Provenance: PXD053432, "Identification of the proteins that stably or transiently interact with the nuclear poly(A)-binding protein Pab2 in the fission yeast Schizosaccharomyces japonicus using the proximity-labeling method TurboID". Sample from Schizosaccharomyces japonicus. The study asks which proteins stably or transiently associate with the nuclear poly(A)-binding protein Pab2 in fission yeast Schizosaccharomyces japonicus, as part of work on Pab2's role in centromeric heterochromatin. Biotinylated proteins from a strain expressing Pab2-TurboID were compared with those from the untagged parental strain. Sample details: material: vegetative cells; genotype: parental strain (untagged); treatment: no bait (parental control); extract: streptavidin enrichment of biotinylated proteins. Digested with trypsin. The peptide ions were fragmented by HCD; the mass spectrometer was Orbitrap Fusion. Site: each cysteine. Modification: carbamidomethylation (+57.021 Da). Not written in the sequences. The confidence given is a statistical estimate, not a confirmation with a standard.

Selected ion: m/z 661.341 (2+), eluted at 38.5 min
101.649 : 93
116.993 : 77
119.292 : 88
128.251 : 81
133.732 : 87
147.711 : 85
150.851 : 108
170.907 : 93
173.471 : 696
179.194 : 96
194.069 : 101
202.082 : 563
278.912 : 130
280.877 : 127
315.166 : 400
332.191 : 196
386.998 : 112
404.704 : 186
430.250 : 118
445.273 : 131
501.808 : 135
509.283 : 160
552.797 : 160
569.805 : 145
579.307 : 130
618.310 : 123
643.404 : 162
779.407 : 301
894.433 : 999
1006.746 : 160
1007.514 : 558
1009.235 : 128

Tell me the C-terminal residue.
Lysine, symbol K.

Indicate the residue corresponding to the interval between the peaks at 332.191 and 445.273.
Subtraction gives 113.082, which matches the residue mass of leucine or isoleucine (L/I) (113.084).

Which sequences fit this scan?
SNLLDGNYINAK
Conf.: 99%

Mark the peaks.
332.191 = y3; 445.273 = y4; 779.407 = y7; 894.433 = y8; 1007.514 = y9; 202.082 = b2; 315.166 = b3

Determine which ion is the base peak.
That peak, m/z 894.433, is y8: the last 8 residues (DGNYINAK), charge 1+.

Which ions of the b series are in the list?
b2 and b3.

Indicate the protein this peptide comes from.
Glutamate synthase [NADH] (glt1, B6K5S8), residues 1880 to 1891.